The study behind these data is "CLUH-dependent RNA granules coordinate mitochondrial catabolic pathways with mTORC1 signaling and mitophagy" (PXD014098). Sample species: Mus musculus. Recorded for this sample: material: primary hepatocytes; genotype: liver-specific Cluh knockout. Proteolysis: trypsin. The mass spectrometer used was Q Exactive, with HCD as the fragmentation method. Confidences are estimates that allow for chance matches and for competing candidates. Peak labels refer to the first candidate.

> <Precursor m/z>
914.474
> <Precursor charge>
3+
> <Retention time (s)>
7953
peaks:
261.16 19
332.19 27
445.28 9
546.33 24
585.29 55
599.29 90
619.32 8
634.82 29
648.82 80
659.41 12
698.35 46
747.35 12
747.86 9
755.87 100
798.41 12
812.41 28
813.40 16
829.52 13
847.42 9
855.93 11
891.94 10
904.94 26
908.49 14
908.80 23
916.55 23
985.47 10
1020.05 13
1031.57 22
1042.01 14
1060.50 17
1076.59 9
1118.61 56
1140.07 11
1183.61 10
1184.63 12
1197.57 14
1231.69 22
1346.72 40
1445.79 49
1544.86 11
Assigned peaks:
mz,ion
261.16,y3 +GGK
332.19,y4 +A
445.28,y5 +I
546.33,y6 +T
659.41,y7 +I
829.52,y9 +GL
916.55,y10 +S
1031.57,y11 +D
1118.61,y12 +S
1231.69,y13 +I
1346.72,y14 +D
1445.79,y15 +V
1544.86,y16 +V
1020.05,y20++
1076.59,y21++ +I
1060.50,b10
1197.57,b11 +H
599.29,b11++
648.82,b12++ +V
698.35,b13++ +V
755.87,b14++ +D
812.41,b15++ +I
855.93,b16++ +S
985.47,b19++ +DSG
1042.01,b20++ +L
747.35,b14-NH3++
847.42,b16-NH3++
1140.07,b22-H2O++
908.80,parent-NH3+++
Interpretation: SADTQSISRNHVVDISDSGLITIAGGK
How sure: 0.99
Alternative assignments: -
Molecular formula: C114H193N35O43
Matched intensity: 80%
Source protein: Glycerol-3-phosphate dehydrogenase, mitochondrial (Gpd2, Q64521)
Protein's organism: Mus musculus